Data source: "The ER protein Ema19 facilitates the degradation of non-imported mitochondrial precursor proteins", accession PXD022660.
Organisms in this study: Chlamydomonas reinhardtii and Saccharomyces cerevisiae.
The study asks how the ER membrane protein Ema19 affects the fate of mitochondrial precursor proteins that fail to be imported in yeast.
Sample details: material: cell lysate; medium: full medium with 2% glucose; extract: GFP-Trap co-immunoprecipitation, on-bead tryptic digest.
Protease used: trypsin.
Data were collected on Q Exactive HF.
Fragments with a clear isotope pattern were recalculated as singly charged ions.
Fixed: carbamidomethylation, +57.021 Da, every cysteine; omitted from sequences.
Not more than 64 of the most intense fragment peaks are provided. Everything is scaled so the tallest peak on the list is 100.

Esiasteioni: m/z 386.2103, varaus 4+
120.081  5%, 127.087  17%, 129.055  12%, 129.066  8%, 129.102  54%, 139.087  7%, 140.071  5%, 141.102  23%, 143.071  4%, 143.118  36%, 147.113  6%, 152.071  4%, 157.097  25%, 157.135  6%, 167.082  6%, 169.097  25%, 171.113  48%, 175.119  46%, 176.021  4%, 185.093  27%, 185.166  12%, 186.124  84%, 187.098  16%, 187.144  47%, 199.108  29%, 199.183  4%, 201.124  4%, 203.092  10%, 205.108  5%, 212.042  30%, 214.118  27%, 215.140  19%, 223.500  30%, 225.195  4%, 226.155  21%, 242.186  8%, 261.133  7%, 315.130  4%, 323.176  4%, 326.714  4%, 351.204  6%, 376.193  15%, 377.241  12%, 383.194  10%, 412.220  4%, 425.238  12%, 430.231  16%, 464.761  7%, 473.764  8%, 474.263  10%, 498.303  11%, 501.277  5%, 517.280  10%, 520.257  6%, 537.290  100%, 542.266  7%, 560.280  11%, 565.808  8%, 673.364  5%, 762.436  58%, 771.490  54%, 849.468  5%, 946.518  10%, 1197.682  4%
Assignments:
175.119 y1 +R
537.290 y4 +PQH
762.436 y6 +PK
849.468 y7 +S
425.238 y7++
946.518 y8 +P
473.764 y8++
517.280 y9++ +S
565.808 y10++ +P
214.118 b2 +NV
412.220 b4 +PT
520.257 y4-NH3
464.761 y8-H2O++
186.124 a2
383.194 internal PTPS
Proposed sequence: NVPTPSPSPKPQHR (confidence 0.99)
Mods: none | Chemical formula: C67H108N22O20 | Explained intensity: 35% | From protein: Fatty acid elongase 2 (ELO2, P25358) | Location: 331-344 | Species: Saccharomyces cerevisiae | Neutral mass: 1540.812 Da | Residues the ladder does not order: N1-V2, P3-T4, P9-K10, P11-H13